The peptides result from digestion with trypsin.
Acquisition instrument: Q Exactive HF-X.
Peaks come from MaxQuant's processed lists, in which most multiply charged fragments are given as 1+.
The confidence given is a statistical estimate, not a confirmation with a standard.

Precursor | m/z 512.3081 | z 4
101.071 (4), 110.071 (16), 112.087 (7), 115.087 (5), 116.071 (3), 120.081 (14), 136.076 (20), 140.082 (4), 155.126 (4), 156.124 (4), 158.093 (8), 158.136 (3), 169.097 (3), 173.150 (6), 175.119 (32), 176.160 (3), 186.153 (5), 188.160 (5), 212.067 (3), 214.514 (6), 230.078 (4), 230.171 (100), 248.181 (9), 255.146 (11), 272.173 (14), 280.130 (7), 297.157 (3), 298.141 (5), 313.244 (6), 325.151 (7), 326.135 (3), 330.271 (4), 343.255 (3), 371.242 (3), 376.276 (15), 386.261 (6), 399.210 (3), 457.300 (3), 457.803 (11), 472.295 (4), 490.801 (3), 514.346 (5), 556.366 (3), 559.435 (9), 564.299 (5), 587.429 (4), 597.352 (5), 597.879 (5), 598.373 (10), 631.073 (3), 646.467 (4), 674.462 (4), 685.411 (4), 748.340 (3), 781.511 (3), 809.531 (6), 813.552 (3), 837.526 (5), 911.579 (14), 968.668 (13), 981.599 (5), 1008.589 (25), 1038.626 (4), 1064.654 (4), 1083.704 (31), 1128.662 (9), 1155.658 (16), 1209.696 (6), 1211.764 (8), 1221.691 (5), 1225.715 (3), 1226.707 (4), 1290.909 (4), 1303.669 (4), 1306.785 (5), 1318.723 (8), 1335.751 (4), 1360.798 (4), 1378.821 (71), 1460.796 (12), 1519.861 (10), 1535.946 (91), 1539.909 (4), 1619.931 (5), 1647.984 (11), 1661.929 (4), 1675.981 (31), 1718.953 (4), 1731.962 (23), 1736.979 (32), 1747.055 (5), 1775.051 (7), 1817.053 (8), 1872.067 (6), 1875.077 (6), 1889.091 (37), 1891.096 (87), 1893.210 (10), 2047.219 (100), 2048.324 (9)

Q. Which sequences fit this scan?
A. (+229.16)-K(+229.16)SYGNFYK(+229.16)VPR
Estimated confidence: 99%

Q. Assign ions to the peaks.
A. R-NH3 immonium 112.087, F immonium 120.081, Y immonium 136.076, y1-NH3 158.093, y1 175.119, intact tag 230.171, y2-NH3 255.146, y2 272.173, y3 371.242, a1 559.435, b1 587.429, a2 646.467, b2 674.462, a3 809.531, b3 837.526, b5 1008.589, y6 1038.626, b6 1155.658, y8 1209.696, b7 1318.723, a8 1647.984, b8 1675.981, a9 1747.055, b9 1775.051

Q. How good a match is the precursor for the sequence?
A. Compared with the calculated m/z (512.3080), the error amounts to +0.1 ppm.